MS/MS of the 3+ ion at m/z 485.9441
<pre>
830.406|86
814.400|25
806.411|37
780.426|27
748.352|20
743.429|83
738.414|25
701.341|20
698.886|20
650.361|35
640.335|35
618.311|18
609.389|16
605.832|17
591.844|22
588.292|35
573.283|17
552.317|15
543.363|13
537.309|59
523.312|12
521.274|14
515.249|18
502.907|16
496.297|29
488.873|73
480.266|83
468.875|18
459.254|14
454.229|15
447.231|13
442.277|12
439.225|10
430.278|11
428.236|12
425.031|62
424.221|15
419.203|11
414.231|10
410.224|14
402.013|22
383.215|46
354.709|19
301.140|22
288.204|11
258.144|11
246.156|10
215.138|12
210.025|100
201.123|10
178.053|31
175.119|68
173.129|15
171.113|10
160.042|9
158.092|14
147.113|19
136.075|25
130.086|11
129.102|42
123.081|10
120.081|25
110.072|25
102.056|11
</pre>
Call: RYRELELIHAR - 0.99
Molecular formula: C64H106N22O17; Calculated mass: 1454.8106 Da; Mass error: -0.1 ppm; Share of listed intensity explained: 37%; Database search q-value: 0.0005
Peak identities: Imm-E (102.056); Imm-H (110.072); Imm-Y (136.075); y1-NH3 (158.092); y1 (175.119); y2 (246.156); y3 (383.215); b6 2+ (424.221); b3-NH3 (459.254); precursor-NH3 3+ (480.266); y4 (496.297); b8 2+ (537.309); b4-NH3 (588.292); b9 2+ (605.832); y5 (609.389); y10 2+ (650.361); y6 (738.414); b6-NH3 (830.406)

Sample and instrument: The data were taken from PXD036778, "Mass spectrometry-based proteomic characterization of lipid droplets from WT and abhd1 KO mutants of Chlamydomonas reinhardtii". Sampled organism(s): Chlamydomonas reinhardtii. Sample conditions: material: isolated lipid droplets; treatment: nitrogen starvation; genotype: wild type. Protease for the digest: trypsin. Spectrometer: Q Exactive HF.